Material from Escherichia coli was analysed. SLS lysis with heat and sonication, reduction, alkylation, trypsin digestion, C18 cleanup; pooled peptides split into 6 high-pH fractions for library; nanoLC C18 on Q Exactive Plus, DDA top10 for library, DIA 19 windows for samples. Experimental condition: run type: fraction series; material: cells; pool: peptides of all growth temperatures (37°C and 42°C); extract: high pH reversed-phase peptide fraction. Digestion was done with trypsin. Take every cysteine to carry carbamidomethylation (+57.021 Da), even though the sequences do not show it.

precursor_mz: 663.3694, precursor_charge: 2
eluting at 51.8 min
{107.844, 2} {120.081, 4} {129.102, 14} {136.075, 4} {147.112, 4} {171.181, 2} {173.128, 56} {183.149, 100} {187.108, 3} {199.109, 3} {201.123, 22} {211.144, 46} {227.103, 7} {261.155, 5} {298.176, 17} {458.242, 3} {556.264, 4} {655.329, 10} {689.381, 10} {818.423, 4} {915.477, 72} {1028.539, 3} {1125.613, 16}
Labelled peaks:
ion	m/z
y(1)-H2O	129.102
y(1)	147.112
a(2)	173.128
internal LP-CO	183.149
internal PE-CO	199.109
b(2)	201.123
internal LP	211.144
internal PE	227.103
y(2)	261.155
b(3)	298.176
y(8)^2	458.242
internal PESEL	556.264
internal PESELV	655.329
y(6)	689.381
y(7)	818.423
y(8)	915.477
y(10)	1125.613
Candidates:
* SLPLPESELVNK	99%
PTMs: none; Chemical formula: C59H100N14O20; Theoretical neutral mass: 1324.7238 Da; Share of listed intensity explained: 96%; Taxon: Escherichia coli; Neutral mass: 1324.724 Da; Residues whose order the peaks leave open: S1-L2, S7-V10